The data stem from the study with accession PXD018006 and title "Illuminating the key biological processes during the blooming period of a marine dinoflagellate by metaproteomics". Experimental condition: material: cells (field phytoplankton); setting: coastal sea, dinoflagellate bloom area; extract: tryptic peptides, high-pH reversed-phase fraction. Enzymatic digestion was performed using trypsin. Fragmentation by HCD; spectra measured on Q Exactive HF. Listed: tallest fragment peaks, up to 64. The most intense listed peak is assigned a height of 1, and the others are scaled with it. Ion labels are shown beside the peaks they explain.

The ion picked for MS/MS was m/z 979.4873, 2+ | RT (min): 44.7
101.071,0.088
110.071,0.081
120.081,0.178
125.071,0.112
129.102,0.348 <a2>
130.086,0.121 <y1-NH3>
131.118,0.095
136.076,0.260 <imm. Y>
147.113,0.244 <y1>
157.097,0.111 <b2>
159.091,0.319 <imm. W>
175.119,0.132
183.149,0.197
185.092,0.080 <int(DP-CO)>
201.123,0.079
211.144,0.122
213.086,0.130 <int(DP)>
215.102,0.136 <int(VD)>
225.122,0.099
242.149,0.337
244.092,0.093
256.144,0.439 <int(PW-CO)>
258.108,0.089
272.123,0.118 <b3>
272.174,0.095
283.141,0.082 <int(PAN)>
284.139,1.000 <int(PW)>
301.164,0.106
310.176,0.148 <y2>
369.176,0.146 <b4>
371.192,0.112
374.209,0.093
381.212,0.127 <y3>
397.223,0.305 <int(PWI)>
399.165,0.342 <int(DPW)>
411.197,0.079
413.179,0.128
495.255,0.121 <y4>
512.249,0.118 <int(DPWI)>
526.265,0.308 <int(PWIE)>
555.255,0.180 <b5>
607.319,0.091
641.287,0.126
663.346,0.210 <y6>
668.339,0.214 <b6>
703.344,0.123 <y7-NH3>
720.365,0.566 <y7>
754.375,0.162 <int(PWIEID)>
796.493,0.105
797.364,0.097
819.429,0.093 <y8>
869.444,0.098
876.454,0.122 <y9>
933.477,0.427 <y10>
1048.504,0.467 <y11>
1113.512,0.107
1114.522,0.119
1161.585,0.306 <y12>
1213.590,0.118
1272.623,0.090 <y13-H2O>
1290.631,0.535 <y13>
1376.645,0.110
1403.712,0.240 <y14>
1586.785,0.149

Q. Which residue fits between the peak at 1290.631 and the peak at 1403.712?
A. The spacing comes out at 113.081. That corresponds to leucine or isoleucine (L/I), residue mass 113.084.

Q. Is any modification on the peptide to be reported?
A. No, none.

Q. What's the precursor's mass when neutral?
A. 1956.960 Da; that is (m/z − 1.00728) times 2.

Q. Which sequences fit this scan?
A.
1. GVDPWIEIDGGVGPANAYK, 99%